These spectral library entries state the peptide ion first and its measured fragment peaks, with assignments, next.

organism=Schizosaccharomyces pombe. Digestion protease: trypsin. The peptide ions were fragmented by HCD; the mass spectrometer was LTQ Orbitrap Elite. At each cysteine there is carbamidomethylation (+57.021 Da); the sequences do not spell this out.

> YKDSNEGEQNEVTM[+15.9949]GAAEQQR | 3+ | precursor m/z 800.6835
129.102 16
249.090 10 int(TM[+15.9949])
292.167 10 b(2)
303.178 13 y(2)
431.236 21 y(3)
453.709 16 y(8)(2+)
504.231 52 y(9)(2+)
553.770 10 y(10)(2+)
560.277 27 y(4)
631.315 53 y(5)
633.758 10
639.252 17 b(11)-17(2+)
647.762 53 b(11)(2+)
683.299 16
697.295 19 b(12)(2+)
702.351 27 y(6)
737.315 12 b(6)
738.811 12 b(13)-18(2+)
739.326 14
747.826 14 b(13)(2+)
748.314 9
759.374 99 y(7)
773.673 13
779.366 14
779.685 29
794.682 22 parent-18(3+)
795.009 42 parent-17(3+)
821.337 12 b(14)(2+)
849.839 10 b(15)(2+)
850.356 10
906.408 50 y(8)
923.374 16 b(8)
943.459 17 y(9)-64
1007.456 100 y(9)
1051.430 12 b(9)
1106.508 15
1107.532 12
1294.509 19 b(11)
1295.529 15
1393.582 25 b(12)
P(correct): 0.99

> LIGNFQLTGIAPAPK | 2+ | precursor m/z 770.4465
172.071 7 int(GN)
199.181 100 a(2)
227.176 48 b(2)
244.166 50 y(2)
276.134 8 int(FQ)
284.197 12 b(3)
285.156 7 int(IGN)
319.141 11 int(GNF)
353.218 9 int(IAPA)
398.240 15 b(4)
412.255 66 y(4)
432.224 12 int(IGNF)
447.196 7 int(GNFQ)
483.292 57 y(5)
500.289 10
517.313 9 a(5)
528.281 14 b(5)-17
543.258 7
545.308 21 b(5)
560.283 12
596.378 8 y(6)
653.398 49 y(7)
656.340 17 b(6)-17
657.362 10 y(13)(2+)
673.367 14 b(6)
713.905 9 y(14)(2+)
718.899 7
754.446 91 y(8)
761.445 9 parent-18(2+)
761.941 24 parent-17(2+)
786.450 8 b(7)
867.530 77 y(9)
978.560 11 y(10)-17
995.588 65 y(10)
1057.605 9 b(10)
1128.638 8 b(11)
1142.657 35 y(11)
1256.708 10 y(12)
1296.707 14
1313.720 94 y(13)
P(correct): 0.99

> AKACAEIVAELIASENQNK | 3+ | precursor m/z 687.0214
129.102 9 y(1)-18
185.129 3 int(IA)
199.180 5 int(LI-28)
200.140 4 b(2)
201.087 10 int(AE)
227.176 3 int(LI)
261.155 8 y(2)
300.155 4 int(VAE)
314.170 4 int(AEI)
389.213 4 y(3)
395.688 3 y(7)(2+)
422.223 8 b(8)(2+)
452.230 7 y(8)(2+)
457.741 13 b(9)(2+)
503.256 13 y(4)
508.264 4
522.263 33 b(10)(2+)
564.804 4
578.804 19 b(11)(2+)
631.285 5 b(6)
632.299 15 y(5)
635.347 5 b(12)(2+)
701.326 3 y(6)-18
702.310 4 y(6)-17
719.331 65 y(6)
744.370 19 b(7)
772.353 5 y(7)-18
773.346 9 y(7)-17
790.368 100 y(7)
843.438 22 b(8)
885.441 3 y(8)-18
886.435 5
903.452 44 y(8)
914.476 18 b(9)
1016.536 11 y(9)
1043.517 58 b(10)
1145.575 4 y(10)
1156.600 37 b(11)
1216.626 4 y(11)
1269.689 3 b(12)
P(correct): 0.99